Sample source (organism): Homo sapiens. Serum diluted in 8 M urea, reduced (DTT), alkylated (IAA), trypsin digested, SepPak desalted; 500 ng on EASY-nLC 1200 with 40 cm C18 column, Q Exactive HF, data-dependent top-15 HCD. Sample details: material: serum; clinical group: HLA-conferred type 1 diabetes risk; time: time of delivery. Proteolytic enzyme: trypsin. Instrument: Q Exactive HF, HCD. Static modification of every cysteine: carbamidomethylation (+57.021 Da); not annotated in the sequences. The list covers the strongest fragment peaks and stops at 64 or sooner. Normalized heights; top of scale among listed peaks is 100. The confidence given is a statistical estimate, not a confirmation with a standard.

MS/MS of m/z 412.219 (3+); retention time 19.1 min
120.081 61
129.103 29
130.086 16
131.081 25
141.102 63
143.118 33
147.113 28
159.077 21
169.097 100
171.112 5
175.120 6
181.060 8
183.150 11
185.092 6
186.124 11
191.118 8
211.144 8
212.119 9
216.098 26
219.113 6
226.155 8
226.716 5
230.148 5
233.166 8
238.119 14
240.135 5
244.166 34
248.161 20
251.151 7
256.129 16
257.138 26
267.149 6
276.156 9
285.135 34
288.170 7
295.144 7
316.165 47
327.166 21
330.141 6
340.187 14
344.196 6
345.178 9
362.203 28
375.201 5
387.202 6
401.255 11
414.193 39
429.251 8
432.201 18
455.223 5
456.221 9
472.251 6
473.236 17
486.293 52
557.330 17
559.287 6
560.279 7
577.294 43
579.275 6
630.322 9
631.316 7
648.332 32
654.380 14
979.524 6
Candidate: ASPAFLASQNTK [0.99]
PTMs: none; Molecular formula: C54H87N15O18; Calculated monoisotopic mass: 1233.6354 Da; Intensity explained: 43%; Backbone bonds with an ion: 8 of 11; Protein: Pregnancy zone protein (PZP, P20742); Position in protein: 836-847; Protein's organism: Homo sapiens; Measured neutral mass: 1233.635 Da; Residues whose order the peaks leave open: A1-S2, F5-L6, S8-Q9
Matched peaks: 147.11 y1+ | 248.16 y2+ | 362.20 y3+ | 577.29 y5+ | 648.33 y6+ | 979.52 y9+ | 159.08 b2+ | 256.13 b3+ | 327.17 b4+ | 129.10 y1-H2O+ | 130.09 y1-NH3+ | 230.15 y2-H2O+ | 344.20 y3-H2O+ | 345.18 y3-NH3+ | 472.25 y4-H2O+ | 473.24 y4-NH3+ | 559.29 y5-H2O+ | 630.32 y6-H2O+ | 238.12 b3-H2O+ | 456.22 b5-H2O+ | 131.08 a2+ | 316.17 internal PAF | 330.14 internal SQN | 429.25 internal PAFL | 120.08 immonium F